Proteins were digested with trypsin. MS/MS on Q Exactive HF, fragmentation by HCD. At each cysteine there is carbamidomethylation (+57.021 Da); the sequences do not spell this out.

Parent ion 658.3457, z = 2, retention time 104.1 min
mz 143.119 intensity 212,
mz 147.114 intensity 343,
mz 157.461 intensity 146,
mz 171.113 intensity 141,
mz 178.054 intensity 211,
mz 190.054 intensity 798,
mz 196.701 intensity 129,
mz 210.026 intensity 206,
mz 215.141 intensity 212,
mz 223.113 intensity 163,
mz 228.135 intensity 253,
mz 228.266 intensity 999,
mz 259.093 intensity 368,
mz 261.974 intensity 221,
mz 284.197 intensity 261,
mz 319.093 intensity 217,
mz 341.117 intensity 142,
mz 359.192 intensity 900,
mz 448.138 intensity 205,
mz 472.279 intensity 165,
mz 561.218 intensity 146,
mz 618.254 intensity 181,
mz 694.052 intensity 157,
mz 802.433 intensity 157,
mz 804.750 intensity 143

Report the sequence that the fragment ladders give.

The precursor, m/z 658.3457 with charge state 2+, has neutral mass 1314.677 Da.

The y series is read from the C-terminus and starts from water plus a proton (19.018):
y1 147.114: +128.096 = K
y3 359.192: +212.078 = a gap that could be D + P
y4 472.279: +113.087 = L/I
From the last y ion up to MH+: 843.41 = an unread stretch

The b series is read from the N-terminus and starts from a proton (1.007):
b1 190.054: +189.047 = M(+15.99) with the terminal +42.01
b2 319.093: +129.039 = E
b3 448.138: +129.045 = E
b4 561.218: +113.080 = L/I
b5 618.254: +57.036 = G

b 618.254 plus y 472.279 differs from the neutral mass plus two protons by 226.16 = tentatively L/I + L/I

That gives (+42.01)-M(+15.99)EELG<gap 226.16>L<gap 212.078>K; these steps do not settle the rest. Any L could be I.

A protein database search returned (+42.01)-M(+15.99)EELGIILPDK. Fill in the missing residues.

226.16 = II (calculated 226.168)
212.078 = PD (calculated 212.080)
Peptide mass: 1314.674 Da (calculated).

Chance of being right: 0.99
Ion assignments: 147.114 (y_1); 359.192 (y_3); 472.279 (y_4); 190.054 (b_1); 319.093 (b_2); 448.138 (b_3); 561.218 (b_4); 618.254 (b_5); 143.119 (int(LG-CO)); 171.113 (int(LG)); 259.093 (int(EE)); 284.197 (int(LGI))